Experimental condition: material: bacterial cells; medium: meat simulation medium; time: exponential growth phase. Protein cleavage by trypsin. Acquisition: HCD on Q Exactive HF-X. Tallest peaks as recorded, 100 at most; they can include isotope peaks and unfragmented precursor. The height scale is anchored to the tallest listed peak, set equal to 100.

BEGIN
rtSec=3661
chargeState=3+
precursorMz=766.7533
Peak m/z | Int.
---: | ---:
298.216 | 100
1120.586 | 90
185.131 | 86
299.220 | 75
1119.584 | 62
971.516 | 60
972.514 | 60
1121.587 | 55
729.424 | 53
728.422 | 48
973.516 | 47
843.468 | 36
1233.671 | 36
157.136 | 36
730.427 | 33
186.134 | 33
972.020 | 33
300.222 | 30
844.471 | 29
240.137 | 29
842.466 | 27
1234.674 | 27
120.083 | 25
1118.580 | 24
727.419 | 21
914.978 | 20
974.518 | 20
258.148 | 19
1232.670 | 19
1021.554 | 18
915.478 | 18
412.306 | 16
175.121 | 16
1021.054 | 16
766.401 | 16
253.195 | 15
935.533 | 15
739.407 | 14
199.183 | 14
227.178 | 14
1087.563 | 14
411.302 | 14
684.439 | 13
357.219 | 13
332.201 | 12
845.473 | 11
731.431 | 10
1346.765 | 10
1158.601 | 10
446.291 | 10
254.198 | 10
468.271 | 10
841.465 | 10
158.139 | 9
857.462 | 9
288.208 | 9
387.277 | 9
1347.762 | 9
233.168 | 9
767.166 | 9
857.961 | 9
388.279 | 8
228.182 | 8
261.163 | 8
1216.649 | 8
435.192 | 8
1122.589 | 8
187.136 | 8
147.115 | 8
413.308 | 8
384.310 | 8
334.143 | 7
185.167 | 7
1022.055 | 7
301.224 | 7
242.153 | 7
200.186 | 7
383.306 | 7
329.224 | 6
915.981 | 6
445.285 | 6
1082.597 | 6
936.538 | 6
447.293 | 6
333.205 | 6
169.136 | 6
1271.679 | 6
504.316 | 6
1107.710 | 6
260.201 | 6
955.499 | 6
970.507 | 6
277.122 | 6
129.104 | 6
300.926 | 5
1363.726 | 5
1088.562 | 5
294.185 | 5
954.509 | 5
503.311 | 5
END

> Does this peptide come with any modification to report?
None.

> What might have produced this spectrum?
GSIVLDVNRFDFPVSGLTSFK
Estimated probability: 99%
Close rivals: -

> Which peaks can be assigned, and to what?
120.083 -> imm F, 129.104 -> y1-H2O, 147.115 -> y1, 240.137 -> b3-H2O, 258.148 -> b3, 294.185 -> y2, 329.224 -> a4, 357.219 -> b4, 468.271 -> y9++, 739.407 -> y7, 857.462 -> y15++, 857.961 -> y15++ 13C, 914.978 -> y16++, 915.478 -> y16++ 13C, 915.981 -> y16++ 13C2, 935.533 -> y9, 936.538 -> y9 13C, 971.516 -> y17++, 972.020 -> y17++ 13C, 972.514 -> y17++ 13C2, 1021.054 -> y18++, 1021.554 -> y18++ 13C, 1022.055 -> y18++ 13C2, 1082.597 -> y10, 1216.649 -> b11, 1363.726 -> b12

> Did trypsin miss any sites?
1 altogether: after R9.

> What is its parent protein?
Trehalose operon repressor (treR, A0AAW9JT22, Carnobacterium maltaromaticum), residues 63 to 83.